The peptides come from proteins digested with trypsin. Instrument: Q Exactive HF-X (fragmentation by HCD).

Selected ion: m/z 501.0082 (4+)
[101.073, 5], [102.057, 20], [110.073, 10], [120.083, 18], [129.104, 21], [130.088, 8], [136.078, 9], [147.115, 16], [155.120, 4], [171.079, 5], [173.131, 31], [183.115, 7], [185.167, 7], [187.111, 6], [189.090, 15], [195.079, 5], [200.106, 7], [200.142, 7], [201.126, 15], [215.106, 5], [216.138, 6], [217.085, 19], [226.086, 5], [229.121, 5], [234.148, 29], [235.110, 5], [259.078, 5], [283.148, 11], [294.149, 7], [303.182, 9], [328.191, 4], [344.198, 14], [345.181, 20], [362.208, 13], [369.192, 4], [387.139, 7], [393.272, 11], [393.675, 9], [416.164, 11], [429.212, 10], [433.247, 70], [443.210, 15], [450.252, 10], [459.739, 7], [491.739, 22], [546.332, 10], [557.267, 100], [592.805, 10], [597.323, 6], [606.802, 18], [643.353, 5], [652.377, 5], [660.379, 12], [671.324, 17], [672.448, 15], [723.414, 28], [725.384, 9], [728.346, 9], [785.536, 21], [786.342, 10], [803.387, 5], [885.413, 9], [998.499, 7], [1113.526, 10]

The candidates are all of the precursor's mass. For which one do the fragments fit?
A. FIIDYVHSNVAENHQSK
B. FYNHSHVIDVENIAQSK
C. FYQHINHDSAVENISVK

B, sequence FYNHSHVIDVENIAQSK. b and y ions matched: 5 for A, 16 for B and 2 for C.

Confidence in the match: very high
Marked peaks: 557.267 (b9(2+)) | 433.247 (y4) | 234.148 (y2) | 129.104 (y1-H2O) | 345.181 (y3-NH3) | 102.057 (imm(E)) | 120.083 (imm(F)) | 606.802 (b10(2+)) | 671.324 (b11(2+)) | 147.115 (y1) | 201.126 (internal-ID-CO) | 443.210 (b7(2+)) | 344.198 (y3-H2O) | 362.208 (y3) | 660.379 (y6) | 283.148 (a2) | 546.332 (y5) | 1113.526 (b9) | 110.073 (imm(H)) | 786.342 (b6) | 136.078 (imm(Y)) | 885.413 (b7) | 728.346 (b12(2+)) | 393.675 (b6(2+)) | 130.088 (y1-NH3) | 998.499 (b8) | 200.106 (internal-AQ) | 187.111 (internal-DV-CO) | 216.138 (y2-H2O) | 643.353 (y6-NH3) | 101.073 (imm(Q)) | 229.121 (internal-ID) | 215.106 (internal-DV) | 328.191 (internal-VID)